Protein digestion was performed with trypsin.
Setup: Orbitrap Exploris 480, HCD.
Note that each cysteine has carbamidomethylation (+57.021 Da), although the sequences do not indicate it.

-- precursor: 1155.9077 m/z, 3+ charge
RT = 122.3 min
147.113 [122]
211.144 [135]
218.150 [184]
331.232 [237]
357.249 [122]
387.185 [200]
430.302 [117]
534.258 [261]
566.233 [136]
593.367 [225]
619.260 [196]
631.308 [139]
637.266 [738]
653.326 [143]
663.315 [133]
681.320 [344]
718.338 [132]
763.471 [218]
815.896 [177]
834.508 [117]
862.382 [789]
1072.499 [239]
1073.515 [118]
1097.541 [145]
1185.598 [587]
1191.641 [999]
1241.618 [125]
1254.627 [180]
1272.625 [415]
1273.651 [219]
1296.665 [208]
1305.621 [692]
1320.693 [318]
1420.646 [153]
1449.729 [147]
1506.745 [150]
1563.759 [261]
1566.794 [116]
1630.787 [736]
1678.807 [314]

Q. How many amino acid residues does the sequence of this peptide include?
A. Residue count: 36.

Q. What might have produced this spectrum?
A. GN[+0.9840]GHGAAAPGAPLISPSFALDGGEEPEMAGIYVIAK
Estimated confidence: 0.90
Other possibilities: none found

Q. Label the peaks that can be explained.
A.
y1 147.11
PL internal 211.14
y2 218.15
y3 331.23
y4 430.30
b7 566.23
y5 593.37
b8-18 619.26
PSFALD internal 631.31
b8 637.27
y7 763.47
y8 834.51
b11 862.38
b13 1072.50
b24^2 1073.52
y21^2 1097.54
b14 1185.60
y11 1191.64
b15-18 1254.63
b15 1272.63
y12 1320.69
y13 1449.73
y14 1506.75
y15 1563.76
y16 1678.81

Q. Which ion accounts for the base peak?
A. The ion observed at m/z 1191.641 is y11. It represents the last 11 residues (PEMAGIYVIAK), charge 1+.

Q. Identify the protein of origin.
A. GguC protein (RL3614, Q1MD74, Rhizobium johnstonii), residues 145 to 180 (not unique: other genes encoding it, 3).

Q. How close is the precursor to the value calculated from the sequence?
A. The error is +2.6 ppm relative to the theoretical m/z of 1155.9047.

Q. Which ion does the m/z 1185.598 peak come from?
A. Ion b14 is the peak at m/z 1185.598: the first 14 residues (GNGHGAAAPGAPLI), charge 1+.